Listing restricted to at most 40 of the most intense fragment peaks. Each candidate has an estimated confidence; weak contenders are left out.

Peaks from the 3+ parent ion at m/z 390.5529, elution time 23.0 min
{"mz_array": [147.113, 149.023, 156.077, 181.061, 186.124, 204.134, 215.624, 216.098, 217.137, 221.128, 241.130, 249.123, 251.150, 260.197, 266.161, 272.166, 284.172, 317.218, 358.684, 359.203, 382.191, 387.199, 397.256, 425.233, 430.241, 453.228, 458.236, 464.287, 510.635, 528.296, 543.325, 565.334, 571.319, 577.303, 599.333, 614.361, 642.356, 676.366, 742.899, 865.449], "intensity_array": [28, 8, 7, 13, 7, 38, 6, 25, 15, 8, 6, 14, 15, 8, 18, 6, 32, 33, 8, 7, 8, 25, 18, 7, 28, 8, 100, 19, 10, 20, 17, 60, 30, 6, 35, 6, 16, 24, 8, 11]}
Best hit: TREAIAMLHK (prob. 0.99)
Theoretical neutral mass: 1168.6387 Da
Backbone bonds with an ion: 7 of 9
Explained peaks: {"y1": 147.11, "b2-NH3": 241.13, "internal LH": 251.15, "y2-H2O": 266.16, "y2": 284.17, "a3": 359.20, "internal MLH": 382.19, "b3": 387.20, "y3": 397.26, "a4": 430.24, "internal AMLH": 453.23, "b4": 458.24, "y4": 528.30, "a5": 543.33, "b5": 571.32, "y5": 599.33, "a6": 614.36, "b6": 642.36}

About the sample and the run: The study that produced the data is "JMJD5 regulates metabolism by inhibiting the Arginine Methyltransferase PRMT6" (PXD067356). Organisms in this study: Homo sapiens and Mus musculus. The sample: genotype: JMJD5 wild type. enzyme=trypsin. The instrument was Orbitrap Fusion Lumos, and the fragmentation method was HCD.